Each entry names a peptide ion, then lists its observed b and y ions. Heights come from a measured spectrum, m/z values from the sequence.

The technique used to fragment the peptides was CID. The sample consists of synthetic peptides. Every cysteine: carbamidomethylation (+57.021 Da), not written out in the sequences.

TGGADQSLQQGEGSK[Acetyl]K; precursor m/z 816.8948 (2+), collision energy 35
-----
287.135; 4% (b(4))
317.218; 11% (y(2))
402.162; 23% (b(5))
404.250; 9% (y(3))
452.230; 3% (y(8)++)
461.272; 49% (y(4))
508.772; 1% (y(9)++)
530.221; 10% (b(6))
552.288; 1% (y(10)++)
590.314; 15% (y(5))
616.318; 3% (y(11)++)
617.253; 9% (b(7))
647.336; 100% (y(6))
673.831; 8% (y(12)++)
709.350; 7% (y(13)++)
730.337; 21% (b(8))
737.860; 17% (y(14)++)
766.371; 6% (y(15)++)
775.394; 64% (y(7))
858.395; 23% (b(9))
903.453; 78% (y(8))
986.454; 31% (b(10))
1016.537; 45% (y(9))
1043.475; 5% (b(11))
1103.569; 82% (y(10))
1172.518; 32% (b(12))
1229.539; 5% (b(13))
1231.628; 37% (y(11))
1316.571; 5% (b(14))
1346.655; 16% (y(12))
1486.677; 12% (b(15))
-----

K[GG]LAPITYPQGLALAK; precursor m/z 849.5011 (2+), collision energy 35
-----
331.234; 1% (y(3))
356.229; 12% (b(2))
399.248; 3% (y(8)++)
402.271; 3% (y(4))
427.266; 60% (b(3))
572.377; 2% (y(6))
636.372; 2% (y(12)++)
637.403; 11% (b(5))
671.890; 4% (y(13)++)
684.388; 2% (b(12)++)
738.451; 6% (b(6))
776.448; 1% (b(14)++)
797.488; 30% (y(8))
901.514; 15% (b(7))
960.551; 10% (y(9))
1061.599; 17% (y(10))
1126.625; 2% (b(9))
1174.683; 2% (y(11))
1271.736; 100% (y(12))
1296.731; 3% (b(11))
1342.773; 32% (y(13))
1367.768; 1% (b(12))
1455.857; 1% (y(14))
1480.852; 2% (b(13))
1551.889; 1% (b(14))
-----

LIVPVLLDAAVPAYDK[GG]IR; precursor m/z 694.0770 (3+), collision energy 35
-----
227.175; 19% (b(2))
326.244; 17% (b(3))
440.238; 1% (y(6)++)
488.764; 28% (y(7)++)
522.365; 1% (b(5))
530.341; 2% (y(3))
538.298; 5% (y(8)++)
609.336; 2% (y(10)++)
635.449; 3% (b(6))
645.368; 2% (y(4))
666.849; 4% (y(11)++)
723.391; 3% (y(12)++)
748.533; 2% (b(7))
779.933; 16% (y(13)++)
808.431; 3% (y(5))
829.467; 3% (y(14)++)
863.560; 1% (b(8))
877.994; 100% (y(15)++)
927.528; 55% (y(16)++)
934.597; 1% (b(9))
976.521; 33% (y(7))
984.070; 2% (y(17)++)
1005.634; 6% (b(10))
1075.589; 2% (y(8))
1104.703; 4% (b(11))
-----

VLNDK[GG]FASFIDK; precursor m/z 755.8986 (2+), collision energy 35
-----
262.140; 13% (y(2))
327.203; 4% (b(3))
340.684; 1% (y(6)++)
375.224; 10% (y(3))
414.219; 5% (y(7)++)
416.222; 2% (b(6)++)
442.230; 9% (b(4))
495.256; 2% (b(8)++)
522.292; 22% (y(4))
535.287; 10% (y(8)++)
592.801; 15% (y(9)++)
609.324; 53% (y(5))
625.332; 5% (b(10)++)
649.822; 100% (y(10)++)
680.361; 46% (y(6))
682.846; 5% (b(11)++)
684.367; 20% (b(5))
706.364; 31% (y(11)++)
827.430; 57% (y(7))
831.436; 15% (b(6))
902.473; 24% (b(7))
989.505; 12% (b(8))
1069.568; 21% (y(8))
1136.573; 11% (b(9))
1184.595; 17% (y(9))
1249.658; 16% (b(10))
1298.638; 18% (y(10))
1364.684; 10% (b(11))
-----

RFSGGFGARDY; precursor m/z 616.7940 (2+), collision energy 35
-----
182.081; 1% (y(1))
297.108; 3% (y(2))
304.177; 2% (b(2))
355.174; 1% (b(7)++)
391.209; 3% (b(3))
448.230; 2% (b(4))
453.209; 1% (y(3))
468.744; 18% (b(9)++)
505.252; 6% (b(5))
526.257; 100% (b(10)++)
581.268; 4% (y(5))
652.320; 9% (b(6))
709.342; 8% (b(7))
728.336; 2% (y(6))
780.379; 14% (b(8))
785.358; 2% (y(7))
842.379; 4% (y(8))
929.411; 10% (y(9))
1051.507; 1% (b(10))
1076.480; 11% (y(10))
-----

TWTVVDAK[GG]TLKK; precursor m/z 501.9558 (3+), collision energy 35
-----
288.134; 14% (b(2))
389.182; 2% (b(3))
401.761; 17% (y(6)++)
459.274; 2% (y(7)++)
489.340; 4% (y(4))
508.809; 3% (y(8)++)
558.788; 9% (b(9)++)
608.867; 100% (y(10)++)
679.377; 5% (b(11)++)
702.346; 4% (b(6))
-----

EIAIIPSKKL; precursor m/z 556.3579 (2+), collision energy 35
-----
243.134; 9% (b(2))
260.197; 6% (y(2))
314.171; 24% (b(3))
343.234; 3% (y(6)++)
388.292; 2% (y(3))
399.776; 3% (y(7)++)
427.255; 34% (b(4))
435.295; 25% (y(8)++)
475.324; 6% (y(4))
490.811; 45% (b(9)++)
491.837; 18% (y(9)++)
540.339; 20% (b(5))
572.377; 100% (y(5))
685.461; 64% (y(6))
724.424; 3% (b(7))
798.545; 19% (y(7))
852.519; 5% (b(8))
869.582; 42% (y(8))
980.614; 3% (b(9))
-----

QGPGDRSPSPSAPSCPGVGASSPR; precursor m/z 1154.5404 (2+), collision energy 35
-----
827.437; 6% (y(9))
927.450; 100% (y(19)++)
1062.000; 4% (y(22)++)
1067.484; 2% (b(23)++)
1090.511; 1% (y(23)++)
1137.528; 40% (b(12))
1171.552; 4% (y(12))
1242.590; 2% (y(13))
1426.674; 3% (y(15))
1610.759; 3% (y(17))
1697.791; 2% (y(18))
-----

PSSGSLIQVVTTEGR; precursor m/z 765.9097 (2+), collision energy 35
-----
232.140; 6% (y(2))
272.124; 3% (b(3))
329.146; 3% (b(4))
361.183; 7% (y(3))
381.211; 1% (y(7)++)
416.178; 5% (b(5))
462.231; 17% (y(4))
501.783; 6% (y(9)++)
529.262; 14% (b(6))
558.325; 2% (y(10)++)
563.278; 56% (y(5))
630.351; 3% (y(12)++)
642.346; 30% (b(7))
662.347; 59% (y(6))
673.867; 9% (y(13)++)
717.383; 6% (y(14)++)
761.415; 14% (y(7))
770.404; 3% (b(8))
869.473; 25% (b(9))
889.474; 100% (y(8))
968.541; 27% (b(10))
1002.558; 68% (y(9))
1069.589; 8% (b(11))
1115.642; 17% (y(10))
1170.636; 2% (b(12))
1202.674; 8% (y(11))
1259.695; 12% (y(12))
1299.679; 6% (b(13))
1346.727; 11% (y(13))
1356.701; 3% (b(14))
1433.759; 5% (y(14))
-----